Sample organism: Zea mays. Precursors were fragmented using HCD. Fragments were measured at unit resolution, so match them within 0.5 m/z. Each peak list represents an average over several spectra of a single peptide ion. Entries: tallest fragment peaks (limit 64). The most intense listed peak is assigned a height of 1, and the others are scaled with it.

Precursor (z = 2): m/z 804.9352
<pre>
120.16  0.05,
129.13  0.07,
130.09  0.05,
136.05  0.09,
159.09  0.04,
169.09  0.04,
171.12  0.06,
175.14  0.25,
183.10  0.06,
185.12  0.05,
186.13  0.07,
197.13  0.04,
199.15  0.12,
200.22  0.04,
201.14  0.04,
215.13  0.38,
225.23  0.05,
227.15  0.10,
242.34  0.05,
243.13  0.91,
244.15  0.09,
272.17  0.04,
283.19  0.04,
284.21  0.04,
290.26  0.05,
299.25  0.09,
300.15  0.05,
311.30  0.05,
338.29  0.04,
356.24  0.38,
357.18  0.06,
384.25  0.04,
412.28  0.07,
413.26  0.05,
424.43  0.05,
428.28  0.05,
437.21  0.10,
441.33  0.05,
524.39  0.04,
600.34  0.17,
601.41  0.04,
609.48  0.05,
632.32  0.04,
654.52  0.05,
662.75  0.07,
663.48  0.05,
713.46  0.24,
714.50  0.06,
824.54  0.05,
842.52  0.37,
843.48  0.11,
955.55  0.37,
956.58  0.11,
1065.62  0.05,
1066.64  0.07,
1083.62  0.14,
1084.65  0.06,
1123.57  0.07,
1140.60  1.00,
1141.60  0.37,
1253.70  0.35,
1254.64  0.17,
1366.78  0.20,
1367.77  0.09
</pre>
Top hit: IELLGQIELYFDR, probability 99%
Modifications: none; Formula: C75H117N17O22; Intensity explained: 79%
Interpreted peaks: 1140.60 y9; 243.13 b2; 356.24 b3; 215.13 a2; 955.55 y7; 1141.60 y9 iso1; 842.52 y6; 1253.70 y10; 175.14 y1; 713.46 y5; 1366.78 y11; 600.34 y4; 1254.64 y10 iso1; 1083.62 y8; 956.58 y7 iso1; 843.48 y6 iso1; 437.21 y3; 1367.77 y11 iso1; 136.05 imm. Y; 1066.64 y8-17; 1123.57 y9-17; 1084.65 y8 iso1; 357.18 b3 iso1; 714.50 y5 iso1; 225.23 b2-18; 1065.62 y8-18; 120.16 imm. F; 824.54 y6-18; 290.26 y2; 654.52 b6; 441.33 a4; 601.41 y4 iso1; 272.17 y2-18; 338.29 b3-18